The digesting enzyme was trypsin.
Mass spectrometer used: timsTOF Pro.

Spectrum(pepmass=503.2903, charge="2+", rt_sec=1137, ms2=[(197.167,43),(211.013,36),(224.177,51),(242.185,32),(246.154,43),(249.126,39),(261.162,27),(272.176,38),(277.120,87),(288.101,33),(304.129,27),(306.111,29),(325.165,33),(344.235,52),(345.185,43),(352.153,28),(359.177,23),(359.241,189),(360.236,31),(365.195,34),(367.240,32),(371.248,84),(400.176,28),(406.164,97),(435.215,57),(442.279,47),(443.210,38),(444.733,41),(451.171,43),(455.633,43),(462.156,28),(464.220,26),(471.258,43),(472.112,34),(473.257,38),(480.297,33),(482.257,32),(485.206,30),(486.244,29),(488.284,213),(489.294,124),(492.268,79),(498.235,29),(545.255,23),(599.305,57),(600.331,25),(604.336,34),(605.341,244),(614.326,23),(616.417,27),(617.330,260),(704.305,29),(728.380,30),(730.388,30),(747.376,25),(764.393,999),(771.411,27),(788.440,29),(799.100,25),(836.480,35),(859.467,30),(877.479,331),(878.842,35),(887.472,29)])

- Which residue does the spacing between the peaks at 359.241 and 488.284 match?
  The gap comes to 129.043. The residue that fits is glutamate (E), residue mass 129.043.

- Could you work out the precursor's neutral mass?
  1004.566 Da, found by subtracting 1.00728 from the m/z and multiplying the difference by 2.

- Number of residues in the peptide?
  Residues: 8.

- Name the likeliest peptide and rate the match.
  1) KLFEELAR 0.99

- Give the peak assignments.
  246.154,y2
359.241,y3
488.284,y4
617.330,y5
764.393,y6
877.479,y7
242.185,b2
471.258,y4-NH3
599.305,y5-H2O
747.376,y6-NH3
859.467,y7-H2O
224.177,b2-H2O
371.248,b3-H2O
249.126,internal FE-CO
261.162,internal LF
277.120,internal FE
406.164,internal FEE

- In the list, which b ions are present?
  b2.

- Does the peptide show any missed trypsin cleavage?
  The chain stayed uncut after K1, which makes 1.

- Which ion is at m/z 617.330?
  At m/z 617.330 the ion is y5, which denotes the last 5 residues (EELAR), charge 1+.

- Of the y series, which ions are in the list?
  y2, y3, y4, y5, y6 and y7.